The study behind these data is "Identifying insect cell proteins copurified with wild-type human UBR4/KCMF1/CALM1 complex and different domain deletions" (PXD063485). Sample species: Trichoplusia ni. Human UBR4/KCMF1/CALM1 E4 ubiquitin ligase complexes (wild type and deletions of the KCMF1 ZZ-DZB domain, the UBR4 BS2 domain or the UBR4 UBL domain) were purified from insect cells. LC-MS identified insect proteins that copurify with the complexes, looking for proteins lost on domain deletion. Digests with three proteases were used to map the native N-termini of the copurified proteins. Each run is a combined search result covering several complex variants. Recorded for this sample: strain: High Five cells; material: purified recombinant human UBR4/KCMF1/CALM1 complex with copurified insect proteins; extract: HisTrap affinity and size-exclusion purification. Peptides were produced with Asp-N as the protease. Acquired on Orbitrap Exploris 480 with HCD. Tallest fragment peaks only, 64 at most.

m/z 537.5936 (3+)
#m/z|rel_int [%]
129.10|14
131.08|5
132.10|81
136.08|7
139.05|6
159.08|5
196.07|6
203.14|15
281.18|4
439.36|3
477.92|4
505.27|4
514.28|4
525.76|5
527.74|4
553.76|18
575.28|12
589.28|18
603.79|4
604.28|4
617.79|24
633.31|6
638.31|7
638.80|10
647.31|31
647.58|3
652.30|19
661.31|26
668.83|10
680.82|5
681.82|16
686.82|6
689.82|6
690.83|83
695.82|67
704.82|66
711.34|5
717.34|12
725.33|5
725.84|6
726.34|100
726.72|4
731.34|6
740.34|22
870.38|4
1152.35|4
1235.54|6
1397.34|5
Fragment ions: 132.10 (y1); 203.14 (y2); 505.27 (y6); 553.76 (b9 2+); 589.28 (b10 2+); 617.79 (b11 2+); 661.31 (b12 2+); 704.82 (b13 2+); 740.34 (b14 2+); 711.34 (b5-NH3); 652.30 (b12-H2O 2+); 695.82 (b13-H2O 2+); 731.34 (b14-H2O 2+); 131.08 (internal GT-CO); 159.08 (internal GT); 136.08 (immonium Y)
Putative peptide: DRWNRYGTGAGSSAL
Conf.: 0.90
PTMs: none | Formula: C68H103N23O23 | Precursor error: -0.5 ppm | Source protein: HECT-type E3 ubiquitin transferase (LOC113492745, A0A7E5VD20) | Protein's organism: Trichoplusia ni | Order taken from the database: D1-G9